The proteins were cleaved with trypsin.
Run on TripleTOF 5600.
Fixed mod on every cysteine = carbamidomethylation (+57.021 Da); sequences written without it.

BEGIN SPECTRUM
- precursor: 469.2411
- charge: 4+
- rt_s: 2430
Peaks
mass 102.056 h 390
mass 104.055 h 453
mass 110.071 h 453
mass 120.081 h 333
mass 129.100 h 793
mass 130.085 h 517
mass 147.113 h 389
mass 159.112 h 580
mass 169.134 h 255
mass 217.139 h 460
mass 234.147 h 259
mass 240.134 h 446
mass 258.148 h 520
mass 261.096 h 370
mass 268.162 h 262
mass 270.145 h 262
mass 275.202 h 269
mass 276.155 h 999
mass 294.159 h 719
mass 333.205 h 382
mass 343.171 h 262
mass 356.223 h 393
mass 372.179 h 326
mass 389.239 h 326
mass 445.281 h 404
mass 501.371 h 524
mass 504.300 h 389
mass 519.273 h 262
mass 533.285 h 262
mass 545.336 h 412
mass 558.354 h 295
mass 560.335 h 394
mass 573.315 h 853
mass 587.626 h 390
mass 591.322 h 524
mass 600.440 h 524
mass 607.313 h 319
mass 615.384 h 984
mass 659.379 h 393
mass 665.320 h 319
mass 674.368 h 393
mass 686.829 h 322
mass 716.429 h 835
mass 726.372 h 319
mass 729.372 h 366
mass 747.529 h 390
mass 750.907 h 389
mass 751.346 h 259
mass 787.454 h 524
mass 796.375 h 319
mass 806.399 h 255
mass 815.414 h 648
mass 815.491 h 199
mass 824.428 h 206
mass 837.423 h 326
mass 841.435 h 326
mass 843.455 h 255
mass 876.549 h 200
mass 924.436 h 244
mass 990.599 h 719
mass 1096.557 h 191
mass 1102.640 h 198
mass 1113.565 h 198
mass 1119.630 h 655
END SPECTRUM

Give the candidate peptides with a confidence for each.
IMEEIRHQYEGVIEK, near certain, 99%

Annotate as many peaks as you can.
  147.11 y1+
  276.16 y2+
  389.24 y3+
  545.34 y5+
  674.37 y6+
  837.42 y7+
  750.91 y12++
  815.41 y13++
  587.63 y14+++
  519.27 b8++
  665.32 b10++
  130.09 y1-NH3+
  258.15 y2-H2O+
  806.40 y13-H2O++
  217.14 a2+
  372.18 internal-EEI
  102.06 immonium E
  104.06 immonium M
  110.07 immonium H

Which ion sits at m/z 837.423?
m/z 837.423 = y7+; the last 7 residues (YEGVIEK), charge 1+.

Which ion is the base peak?
m/z 276.155 represents y2+, namely the last 2 residues (EK), charge 1+.

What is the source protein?
Keratin, type I cytoskeletal 19-like (LOC109047303, A0A8C2CX00), residues 250 to 264.

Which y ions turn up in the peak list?
y1, y2, y3, y5, y6, y7, y12, y13 and y14.